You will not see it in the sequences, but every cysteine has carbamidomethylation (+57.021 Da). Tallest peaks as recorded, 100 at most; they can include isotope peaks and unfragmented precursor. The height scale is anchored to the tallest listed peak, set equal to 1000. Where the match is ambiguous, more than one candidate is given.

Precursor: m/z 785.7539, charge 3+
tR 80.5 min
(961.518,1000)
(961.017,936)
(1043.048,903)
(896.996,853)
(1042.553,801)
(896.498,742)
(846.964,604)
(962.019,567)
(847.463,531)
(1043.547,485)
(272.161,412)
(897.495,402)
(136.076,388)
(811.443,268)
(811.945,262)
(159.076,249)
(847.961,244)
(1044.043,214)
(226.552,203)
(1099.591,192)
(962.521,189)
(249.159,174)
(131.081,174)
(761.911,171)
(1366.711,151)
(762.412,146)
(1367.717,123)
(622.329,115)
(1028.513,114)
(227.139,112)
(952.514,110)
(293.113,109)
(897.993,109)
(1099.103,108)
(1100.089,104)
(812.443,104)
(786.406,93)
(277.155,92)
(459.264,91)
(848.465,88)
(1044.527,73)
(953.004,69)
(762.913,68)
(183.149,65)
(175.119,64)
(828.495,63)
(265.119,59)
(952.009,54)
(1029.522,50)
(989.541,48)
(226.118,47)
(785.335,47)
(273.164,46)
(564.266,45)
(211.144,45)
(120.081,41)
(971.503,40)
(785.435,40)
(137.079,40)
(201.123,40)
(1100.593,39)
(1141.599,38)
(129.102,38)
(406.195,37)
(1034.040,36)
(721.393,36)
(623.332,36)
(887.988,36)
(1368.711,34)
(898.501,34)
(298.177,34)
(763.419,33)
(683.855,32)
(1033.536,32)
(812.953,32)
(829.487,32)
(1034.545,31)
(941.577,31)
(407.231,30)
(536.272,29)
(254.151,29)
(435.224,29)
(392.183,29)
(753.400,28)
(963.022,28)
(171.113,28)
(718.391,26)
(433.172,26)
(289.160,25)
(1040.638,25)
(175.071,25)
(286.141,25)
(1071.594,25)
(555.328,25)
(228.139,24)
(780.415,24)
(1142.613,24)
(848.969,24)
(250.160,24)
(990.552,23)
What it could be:
  SALYEVAVRPQIGSYVYGLGGR 99%
Modifications: none
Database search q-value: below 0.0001
Species: Fervidobacterium pennivorans
Residues the ladder does not order: S1-A2, P10-Q11, S14-Y15, G18-L19
Fragment matches: 175.119: y(1), 289.160: y(3), 459.264: y(5), 622.329: y(6), 721.393: y(7), 971.503: y(9), 1028.513: y(10), 1141.599: y(11), 1366.711: y(13), 683.855: y(13)(2+), 761.911: y(14)(2+), 811.443: y(15)(2+), 846.964: y(16)(2+), 896.498: y(17)(2+), 961.017: y(18)(2+), 1042.553: y(19)(2+), 1099.103: y(20)(2+), 159.076: b(2), 272.161: b(3), 435.224: b(4), 564.266: b(5), 989.541: b(9), 753.400: y(14)-NH3(2+), 887.988: y(17)-NH3(2+), 952.009: y(18)-H2O(2+), 952.514: y(18)-NH3(2+), 1033.536: y(19)-H2O(2+), 254.151: b(3)-H2O, 131.081: a(2), 407.231: a(4), 536.272: a(5), 171.113: internal VA, 226.118: internal PQ, 249.159: internal LY-CO, 265.119: internal YE-CO, 277.155: internal LY, 293.113: internal YE, 392.183: internal YEV, 406.195: internal LYE, 136.076: imm(Y), 137.079: imm(Y) 13C, 250.160: internal LY-CO 13C, 273.164: b(3) 13C, 623.332: y(6) 13C, 762.412: y(14)(2+) 13C, 762.913: y(14)(2+) 13C2, 763.419: y(14)(2+) 13C3, 811.945: y(15)(2+) 13C, 812.443: y(15)(2+) 13C2, 847.463: y(16)(2+) 13C, 847.961: y(16)(2+) 13C2, 848.465: y(16)(2+) 13C3, 896.996: y(17)(2+) 13C, 897.495: y(17)(2+) 13C2, 897.993: y(17)(2+) 13C3, 961.518: y(18)(2+) 13C, 962.019: y(18)(2+) 13C2, 962.521: y(18)(2+) 13C3, 990.552: b(9) 13C, 1029.522: y(10) 13C, 1034.040: y(19)-H2O(2+) 13C, 1034.545: y(19)-H2O(2+) 13C2, 1043.048: y(19)(2+) 13C, 1043.547: y(19)(2+) 13C2, 1044.043: y(19)(2+) 13C3, 1367.717: y(13) 13C, 1368.711: y(13) 13C2

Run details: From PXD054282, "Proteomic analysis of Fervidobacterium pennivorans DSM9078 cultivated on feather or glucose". Material from Fervidobacterium pennivorans DSM 9078 was analysed. Proteins were subjected to digestion with trypsin. Instrument used: Orbitrap Exploris 480.